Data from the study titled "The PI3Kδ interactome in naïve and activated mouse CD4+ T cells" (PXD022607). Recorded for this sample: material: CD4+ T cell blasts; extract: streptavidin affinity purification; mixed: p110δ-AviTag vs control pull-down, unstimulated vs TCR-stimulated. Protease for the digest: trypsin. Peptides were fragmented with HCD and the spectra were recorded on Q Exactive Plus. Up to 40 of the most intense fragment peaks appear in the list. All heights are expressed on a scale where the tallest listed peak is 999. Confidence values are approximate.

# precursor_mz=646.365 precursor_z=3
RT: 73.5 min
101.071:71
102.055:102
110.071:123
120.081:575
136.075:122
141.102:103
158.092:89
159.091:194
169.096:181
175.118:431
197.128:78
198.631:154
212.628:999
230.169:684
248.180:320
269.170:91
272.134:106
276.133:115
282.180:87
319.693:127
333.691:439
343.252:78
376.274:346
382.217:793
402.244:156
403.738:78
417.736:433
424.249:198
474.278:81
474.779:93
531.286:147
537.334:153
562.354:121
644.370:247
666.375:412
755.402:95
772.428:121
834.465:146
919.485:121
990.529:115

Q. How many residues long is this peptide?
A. A total of 14 residues.

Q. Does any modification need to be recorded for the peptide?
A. Reportable modification: yes; a TMT 6/10/11-plex tag on the N-terminus and carbamidomethylation on H1.

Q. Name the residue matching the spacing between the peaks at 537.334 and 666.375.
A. For a gap of 129.041, the match is glutamate (E), with residue mass 129.043.

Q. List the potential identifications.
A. [+229.1629]-H[+57.0215]LEPALAFQLELNR
Probability: 90%

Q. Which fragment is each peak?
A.
- y1, 175.118
- y3, 402.244
- y4, 531.286
- y5, 644.370
- y6, 772.428
- y8, 990.529
- b1, 424.249
- b1 2+, 212.628
- b2, 537.334
- b2 2+, 269.170
- b3, 666.375
- b3 2+, 333.691
- b4 2+, 382.217
- b5, 834.465
- b5 2+, 417.736
- b6 2+, 474.278
- y1-NH3, 158.092
- y2-NH3, 272.134
- y6-NH3, 755.402
- internal-PA-CO, 141.102
- internal-PA, 169.096
- internal-FQ, 276.133
- internal-PAL, 282.180
- immonium Q, 101.071
- immonium E, 102.055
- immonium H, 110.071
- immonium F, 120.081
- whole tag, 230.169
- b6 2+ isotope, 474.779

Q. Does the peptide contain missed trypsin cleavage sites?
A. Zero.